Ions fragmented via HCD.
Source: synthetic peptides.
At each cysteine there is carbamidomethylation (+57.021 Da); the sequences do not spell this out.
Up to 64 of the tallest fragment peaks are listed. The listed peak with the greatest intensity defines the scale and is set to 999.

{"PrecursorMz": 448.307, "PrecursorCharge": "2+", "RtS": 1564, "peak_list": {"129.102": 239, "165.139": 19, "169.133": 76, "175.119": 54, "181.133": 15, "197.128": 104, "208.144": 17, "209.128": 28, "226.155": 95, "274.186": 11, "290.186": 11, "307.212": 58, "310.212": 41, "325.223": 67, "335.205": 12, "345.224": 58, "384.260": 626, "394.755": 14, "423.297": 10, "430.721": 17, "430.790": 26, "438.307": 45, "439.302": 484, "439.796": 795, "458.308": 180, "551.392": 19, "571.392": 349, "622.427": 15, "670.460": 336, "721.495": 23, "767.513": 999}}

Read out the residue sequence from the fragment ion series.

With m/z 448.307 and charge 2+, the precursor has a neutral mass of 894.599 Da.

y series read C-terminus first; origin at water plus a proton (19.018):
y1 175.119: +156.101 = R
y2 274.186: +99.067 = V
y3 345.224: +71.038 = A
y4 458.308: +113.084 = L/I
y5 571.392: +113.084 = L/I
y6 670.460: +99.068 = V
y7 767.513: +97.053 = P
Step from the last y ion to MH+: 128.09 = K

The b series goes from the N-terminus, and its starting value is a proton (1.007):
b2 226.155: +225.148 = a gap, perhaps K + P
b3 325.223: +99.068 = V
b4 438.307: +113.084 = L/I
b5 551.392: +113.085 = L/I
b6 622.427: +71.035 = A
b7 721.495: +99.068 = V
Last b ion to MH+ minus water: 156.10 = R

The peptide KPVIIAVR is the match, with a theoretical mass of 894.601 Da. The steps do not tell L from I, so the letters chosen there are not shown by the ladders.

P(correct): 0.99
Peak labels: 169.13 [int PV-28], 175.12 [y1], 197.13 [int PV], 208.14 [b2-18], 209.13 [b2-17], 226.16 [b2], 274.19 [y2], 307.21 [b3-18], 310.21 [int PVI], 325.22 [b3], 345.22 [y3], 384.26 [y7^2], 423.30 [int PVII], 438.31 [b4], 439.30 [prec-18^2], 439.80 [prec-17^2], 458.31 [y4], 551.39 [b5], 571.39 [y5], 622.43 [b6], 670.46 [y6], 721.50 [b7], 767.51 [y7]